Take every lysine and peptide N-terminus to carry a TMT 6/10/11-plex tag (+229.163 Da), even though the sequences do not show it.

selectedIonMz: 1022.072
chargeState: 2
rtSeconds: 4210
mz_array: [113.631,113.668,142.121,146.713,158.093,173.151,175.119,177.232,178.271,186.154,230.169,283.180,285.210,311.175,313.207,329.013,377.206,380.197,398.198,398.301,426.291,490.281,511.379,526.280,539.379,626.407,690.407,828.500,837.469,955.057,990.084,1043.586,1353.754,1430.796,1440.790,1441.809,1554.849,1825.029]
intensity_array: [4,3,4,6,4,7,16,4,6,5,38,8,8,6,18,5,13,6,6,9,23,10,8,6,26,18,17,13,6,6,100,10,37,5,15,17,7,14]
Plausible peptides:
* M(+15.99)LLSPGGVSQPLTASLAR (confidence 0.80)
* other (confidence 0.20)
Neutral mass: 2042.129 Da
Annotation: 990.084 [parent-CH4SO(2+)] | 230.169 [intact tag] | 1353.754 [y14] | 539.379 [b3-CH4SO] | 426.291 [b2-CH4SO] | 626.407 [b4-CH4SO] | 690.407 [b4] | 175.119 [y1] | 1440.790 [y15] | 377.206 [b1] | 828.500 [y8] | 1043.586 [y10] | 490.281 [b2] | 158.093 [y1-NH3]

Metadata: Organisms in this study: Homo sapiens and Rattus norvegicus. Enzyme used for proteolysis: Arg-C. MS instrument: Orbitrap Fusion Lumos | fragmentation: HCD.